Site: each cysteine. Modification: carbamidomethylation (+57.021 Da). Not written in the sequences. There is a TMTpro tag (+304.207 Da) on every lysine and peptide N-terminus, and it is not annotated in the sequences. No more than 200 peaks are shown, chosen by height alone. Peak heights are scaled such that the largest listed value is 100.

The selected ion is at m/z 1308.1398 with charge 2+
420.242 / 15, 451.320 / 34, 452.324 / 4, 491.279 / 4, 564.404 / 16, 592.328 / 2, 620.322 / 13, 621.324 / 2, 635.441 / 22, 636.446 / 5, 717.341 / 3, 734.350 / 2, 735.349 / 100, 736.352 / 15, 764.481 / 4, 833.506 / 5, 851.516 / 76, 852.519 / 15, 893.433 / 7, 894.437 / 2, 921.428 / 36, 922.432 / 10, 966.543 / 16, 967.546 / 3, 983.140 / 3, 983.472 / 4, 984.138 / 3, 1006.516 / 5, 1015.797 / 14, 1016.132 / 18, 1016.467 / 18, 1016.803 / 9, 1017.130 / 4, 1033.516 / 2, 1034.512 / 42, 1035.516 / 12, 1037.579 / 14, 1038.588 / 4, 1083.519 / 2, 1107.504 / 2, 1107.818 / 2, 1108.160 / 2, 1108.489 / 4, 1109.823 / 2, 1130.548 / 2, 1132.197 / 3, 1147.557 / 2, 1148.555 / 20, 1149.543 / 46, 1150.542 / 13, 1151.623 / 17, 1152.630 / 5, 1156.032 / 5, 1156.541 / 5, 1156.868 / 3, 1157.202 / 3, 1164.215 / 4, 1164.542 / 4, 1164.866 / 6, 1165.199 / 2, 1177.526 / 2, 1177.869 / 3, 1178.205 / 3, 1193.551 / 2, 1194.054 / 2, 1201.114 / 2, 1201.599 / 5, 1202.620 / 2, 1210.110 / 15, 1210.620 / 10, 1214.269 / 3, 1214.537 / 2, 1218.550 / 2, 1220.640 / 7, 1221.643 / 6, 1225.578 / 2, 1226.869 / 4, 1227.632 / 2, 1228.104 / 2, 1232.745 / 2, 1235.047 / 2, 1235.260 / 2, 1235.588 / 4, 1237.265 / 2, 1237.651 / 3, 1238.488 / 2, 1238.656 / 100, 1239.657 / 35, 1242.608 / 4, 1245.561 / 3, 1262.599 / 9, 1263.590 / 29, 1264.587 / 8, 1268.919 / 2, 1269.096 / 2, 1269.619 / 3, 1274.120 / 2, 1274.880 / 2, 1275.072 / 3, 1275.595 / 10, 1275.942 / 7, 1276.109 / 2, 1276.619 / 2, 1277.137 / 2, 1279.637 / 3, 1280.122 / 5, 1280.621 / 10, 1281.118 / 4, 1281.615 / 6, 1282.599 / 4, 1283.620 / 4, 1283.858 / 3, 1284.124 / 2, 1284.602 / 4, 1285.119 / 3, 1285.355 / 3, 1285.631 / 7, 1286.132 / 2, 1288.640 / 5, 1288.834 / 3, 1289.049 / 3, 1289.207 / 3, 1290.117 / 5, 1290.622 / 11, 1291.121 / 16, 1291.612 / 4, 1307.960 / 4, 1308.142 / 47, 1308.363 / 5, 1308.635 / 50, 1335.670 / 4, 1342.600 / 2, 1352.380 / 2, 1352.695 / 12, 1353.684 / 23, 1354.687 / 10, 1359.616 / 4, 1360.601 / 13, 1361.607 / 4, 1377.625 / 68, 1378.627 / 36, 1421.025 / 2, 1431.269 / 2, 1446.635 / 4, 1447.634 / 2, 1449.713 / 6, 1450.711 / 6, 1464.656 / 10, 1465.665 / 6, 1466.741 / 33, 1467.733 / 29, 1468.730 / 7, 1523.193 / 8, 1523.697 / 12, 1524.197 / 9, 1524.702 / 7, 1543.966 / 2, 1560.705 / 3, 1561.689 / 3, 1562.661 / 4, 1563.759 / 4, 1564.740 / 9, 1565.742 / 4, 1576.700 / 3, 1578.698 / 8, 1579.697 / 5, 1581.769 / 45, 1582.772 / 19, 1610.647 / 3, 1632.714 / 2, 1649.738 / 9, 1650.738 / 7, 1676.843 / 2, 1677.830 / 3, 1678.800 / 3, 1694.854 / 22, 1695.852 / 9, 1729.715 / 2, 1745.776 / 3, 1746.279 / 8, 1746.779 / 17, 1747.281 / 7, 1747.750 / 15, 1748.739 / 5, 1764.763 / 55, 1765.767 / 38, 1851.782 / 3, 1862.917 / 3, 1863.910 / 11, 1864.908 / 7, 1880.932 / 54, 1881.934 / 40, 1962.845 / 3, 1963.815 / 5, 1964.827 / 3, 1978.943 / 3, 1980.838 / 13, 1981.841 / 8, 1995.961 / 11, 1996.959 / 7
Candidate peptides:
1) DAEDWLN[+0.9840]NNSNADSEALK (65%)
2) DAEDWLNNN[+0.9840]SNADSEALK (30%)
The peaks do not settle the modification site.
Precursor neutral mass: 2614.265 Da
Interpreted peaks (top candidate): y1 at 451.320, y2 at 564.404, y3 at 635.441, y4 at 764.481, y5 at 851.516, y6 at 966.543, y7 at 1037.579, y8 at 1151.623, y9 at 1238.656, y10 at 1352.695, y11 at 1466.741, y12 at 1581.769, y13 at 1694.854, y14 at 1880.932, y15 at 1995.961, b1 at 420.242, b2 at 491.279, b3 at 620.322, b4 at 735.349, b5 at 921.428, b6 at 1034.512, b7 at 1149.543, b8 at 1263.590, b9 at 1377.625, b10 at 1464.656, b11 at 1578.698, b12 at 1649.738, b13 at 1764.763, b14 at 1851.782, b15 at 1980.838, y5-H2O at 833.506, y9-H2O at 1220.640, y10-NH3 at 1335.670, y11-NH3 at 1449.713, y12-H2O at 1563.759, y12-NH3 at 1564.740, y13-H2O at 1676.843, y13-NH3 at 1677.830, y14-H2O at 1862.917, y14-NH3 at 1863.910, y15-NH3 at 1978.943, b4-H2O at 717.341, b8-H2O at 1245.561, b9-H2O at 1359.616, b9-NH3 at 1360.601, b10-H2O at 1446.635, b12-NH3 at 1632.714, b13-NH3 at 1747.750, b15-H2O at 1962.845, b15-NH3 at 1963.815, a3 at 592.328, a5 at 893.433, a6 at 1006.516, a8 at 1235.588, precursor²⁺ at 1308.142, y1 13C at 452.324, b3 13C at 621.324, y3 13C at 636.446, b4 13C at 736.352, y5 13C at 852.519, a5 13C at 894.437, b5 13C at 922.432, y6 13C at 967.546, b6 13C at 1035.516, y7 13C at 1038.588, b7 13C at 1150.542, y8 13C at 1152.630, y9-H2O 13C at 1221.643, y9 13C at 1239.657, b8 13C at 1264.587, precursor²⁺ 13C at 1308.635, b9-NH3 13C at 1361.607, b9 13C at 1378.627, b10-H2O 13C at 1447.634, y11-NH3 13C at 1450.711, b10 13C at 1465.665, y11 13C at 1467.733, y11 13C2 at 1468.730, y12-NH3 13C at 1565.742, b11 13C at 1579.697, y12 13C at 1582.772, b12 13C at 1650.738, y13 13C at 1695.852, b13-NH3 13C at 1748.739, b13 13C at 1765.767, y14-NH3 13C at 1864.908, y14 13C at 1881.934, b15-NH3 13C at 1964.827, b15 13C at 1981.841, y15 13C at 1996.959

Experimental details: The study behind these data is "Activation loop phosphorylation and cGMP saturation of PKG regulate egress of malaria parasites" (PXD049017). Species sampled: Plasmodium falciparum 3D7. The sample: strain: 3D7; material: schizonts; treatment: compound 2 for 2 h then washout for 15 min; extract: phosphopeptides (SMOAC TiO2 and Fe-NTA), high pH reversed-phase fraction; tmt mix: PKG-GFP control, pkg T695A and pkg T695E lines (rapamycin treated), 3 biological x 2 technical replicates; fraction: 4. Enzyme used for proteolysis: trypsin. Peptides were fragmented with CID and the spectra were recorded on Orbitrap Eclipse.